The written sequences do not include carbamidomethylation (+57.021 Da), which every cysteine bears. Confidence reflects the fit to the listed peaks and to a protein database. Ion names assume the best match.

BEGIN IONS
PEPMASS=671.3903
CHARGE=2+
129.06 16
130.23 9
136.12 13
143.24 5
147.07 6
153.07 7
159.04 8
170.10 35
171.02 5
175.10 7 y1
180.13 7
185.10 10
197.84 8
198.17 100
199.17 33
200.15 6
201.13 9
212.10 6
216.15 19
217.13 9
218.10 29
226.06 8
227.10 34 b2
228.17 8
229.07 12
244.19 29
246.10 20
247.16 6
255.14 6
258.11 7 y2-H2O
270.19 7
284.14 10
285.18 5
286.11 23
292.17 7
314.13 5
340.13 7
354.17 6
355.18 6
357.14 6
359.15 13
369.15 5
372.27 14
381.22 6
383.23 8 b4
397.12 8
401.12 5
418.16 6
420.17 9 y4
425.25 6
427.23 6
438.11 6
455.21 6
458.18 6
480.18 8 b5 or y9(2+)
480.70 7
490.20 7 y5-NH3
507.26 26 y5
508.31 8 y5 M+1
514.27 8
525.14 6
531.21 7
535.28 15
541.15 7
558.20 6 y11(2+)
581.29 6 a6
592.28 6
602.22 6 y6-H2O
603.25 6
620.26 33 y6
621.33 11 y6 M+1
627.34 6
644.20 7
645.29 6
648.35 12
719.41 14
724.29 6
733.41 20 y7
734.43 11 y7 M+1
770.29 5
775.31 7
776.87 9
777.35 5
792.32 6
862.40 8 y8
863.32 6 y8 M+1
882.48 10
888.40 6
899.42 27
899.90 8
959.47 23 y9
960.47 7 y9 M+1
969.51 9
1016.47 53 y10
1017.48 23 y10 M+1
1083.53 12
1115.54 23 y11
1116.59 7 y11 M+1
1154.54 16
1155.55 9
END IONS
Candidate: LLVGPELLSGSTR
Posterior probability: 99%
Share of listed intensity explained: 30% | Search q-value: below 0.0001 | Protein: N-acetylmuramic acid 6-phosphate etherase (murQ, Q119L1) | Protein positions: 186-198 | Observed mass: 1340.766 Da | Order not shown by the fragments: G10-T12

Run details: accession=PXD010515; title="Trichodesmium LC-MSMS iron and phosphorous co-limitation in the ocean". Biological source: Trichodesmium erythraeum IMS101. Conditions of this sample: strain: IMS101. Proteolytic enzyme: trypsin. Mass spectrometer: Orbitrap Fusion. Fragment masses are of low resolution, good to about 0.5 m/z.